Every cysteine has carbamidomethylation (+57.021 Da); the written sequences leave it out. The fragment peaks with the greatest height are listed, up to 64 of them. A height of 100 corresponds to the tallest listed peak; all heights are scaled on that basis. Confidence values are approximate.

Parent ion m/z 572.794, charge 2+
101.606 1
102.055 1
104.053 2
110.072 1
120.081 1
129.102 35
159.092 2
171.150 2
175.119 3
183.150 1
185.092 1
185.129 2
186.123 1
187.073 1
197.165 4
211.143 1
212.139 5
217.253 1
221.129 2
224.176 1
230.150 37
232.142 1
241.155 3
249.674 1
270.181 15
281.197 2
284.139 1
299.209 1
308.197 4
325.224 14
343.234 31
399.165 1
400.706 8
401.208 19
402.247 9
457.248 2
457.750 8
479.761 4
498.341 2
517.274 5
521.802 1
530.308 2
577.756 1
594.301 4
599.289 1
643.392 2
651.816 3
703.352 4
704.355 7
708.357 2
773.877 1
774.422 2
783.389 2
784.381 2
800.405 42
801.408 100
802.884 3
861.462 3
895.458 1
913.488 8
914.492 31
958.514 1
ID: ADPSMLQNLR
Conf.: fairly high, 90%
Not ruled out: none in contention
Modifications: none
Elemental formula: C47H81N15O16S
Calculated mass: 1143.5706 Da
Intensity explained: 6%
Cleavages seen: 7 of 9
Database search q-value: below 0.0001
Order not shown by the fragments: A1-D2, N8-L9
Peak assignments: y1 = 175.119; y3 = 402.247; y4 = 530.308; y5 = 643.392; y6 = 774.422; y7 = 861.462; y8 = 958.514; y8^2 = 479.761; b2 = 187.073; imm. M = 104.053
Apparently also in the isolation window: TKLPWDAVGR [z=2] - b2 = 230.150; y2 = 232.142; b3 = 343.234; y5 = 517.274; y6 = 703.352; y7 = 800.405; y8 = 913.488

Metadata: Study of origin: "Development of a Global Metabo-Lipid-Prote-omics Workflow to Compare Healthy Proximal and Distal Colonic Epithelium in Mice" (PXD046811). Material from Mus musculus was analysed. Sample details: genotype: wild type; health: healthy. Enzymatic digestion was performed using trypsin. Instrument: Q Exactive HF-X, HCD.